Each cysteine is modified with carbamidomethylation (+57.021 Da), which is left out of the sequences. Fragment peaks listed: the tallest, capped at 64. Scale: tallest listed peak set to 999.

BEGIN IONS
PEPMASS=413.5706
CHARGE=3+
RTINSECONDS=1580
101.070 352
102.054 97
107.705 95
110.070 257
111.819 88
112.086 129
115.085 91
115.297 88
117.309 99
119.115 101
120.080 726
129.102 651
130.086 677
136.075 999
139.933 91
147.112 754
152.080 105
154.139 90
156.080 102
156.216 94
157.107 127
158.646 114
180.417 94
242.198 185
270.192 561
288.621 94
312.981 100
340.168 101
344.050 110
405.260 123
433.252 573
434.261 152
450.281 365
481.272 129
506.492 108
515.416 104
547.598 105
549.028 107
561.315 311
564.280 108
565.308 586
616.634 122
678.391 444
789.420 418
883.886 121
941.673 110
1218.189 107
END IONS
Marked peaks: 147.112 -> y1 | 450.281 -> y3 | 565.308 -> y4 | 678.391 -> y5 | 270.192 -> b2 | 433.252 -> b3 | 561.315 -> b4 | 789.420 -> b6 | 129.102 -> y1-H2O | 130.086 -> y1-NH3 | 242.198 -> a2 | 405.260 -> a3 | 101.070 -> Imm-Q | 112.086 -> Imm-R-NH3 | 120.080 -> Imm-F | 136.075 -> Imm-Y
Proposed sequence: RLYQLDRFK, probability 0.99
Molecular formula: C57H91N17O14
Mass error: -2.6 ppm
Intensity explained: 70%
Protein match: PH and SEC7 domain-containing protein 3 (PSD3, Q9NYI0)
Organism: Homo sapiens
Precursor neutral mass: 1237.690 Da
Residues the ladder does not order: R1-L2, R7-F8

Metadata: In terms of species, the sample is from Homo sapiens. Enzyme: trypsin. These are HCD spectra.